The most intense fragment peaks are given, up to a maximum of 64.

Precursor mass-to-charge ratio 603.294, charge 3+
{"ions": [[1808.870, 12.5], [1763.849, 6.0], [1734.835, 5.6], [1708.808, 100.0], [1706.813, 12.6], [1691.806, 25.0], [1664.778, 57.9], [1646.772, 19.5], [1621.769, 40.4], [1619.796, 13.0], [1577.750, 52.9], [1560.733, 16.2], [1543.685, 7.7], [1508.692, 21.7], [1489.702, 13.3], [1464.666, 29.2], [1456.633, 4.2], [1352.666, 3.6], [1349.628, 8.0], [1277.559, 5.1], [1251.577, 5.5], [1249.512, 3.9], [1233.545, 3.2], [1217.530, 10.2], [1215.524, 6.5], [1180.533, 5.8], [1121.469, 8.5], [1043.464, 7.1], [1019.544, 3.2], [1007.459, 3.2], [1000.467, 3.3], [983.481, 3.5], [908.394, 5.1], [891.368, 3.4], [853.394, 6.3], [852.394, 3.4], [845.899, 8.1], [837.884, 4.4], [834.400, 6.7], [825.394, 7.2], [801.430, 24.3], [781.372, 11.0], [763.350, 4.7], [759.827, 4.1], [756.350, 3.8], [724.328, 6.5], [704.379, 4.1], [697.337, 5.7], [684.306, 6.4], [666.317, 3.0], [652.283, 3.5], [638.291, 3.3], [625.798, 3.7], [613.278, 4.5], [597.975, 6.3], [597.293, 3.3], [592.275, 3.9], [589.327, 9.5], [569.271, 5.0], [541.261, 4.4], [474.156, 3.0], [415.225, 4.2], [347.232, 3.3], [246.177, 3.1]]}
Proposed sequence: none found
Observed mass: 1806.860 Da

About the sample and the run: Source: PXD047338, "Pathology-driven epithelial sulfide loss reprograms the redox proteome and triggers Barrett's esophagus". The biological material was derived from Homo sapiens. The protein sample was treated with trypsin for digestion. Recorded on timsTOF Pro 2.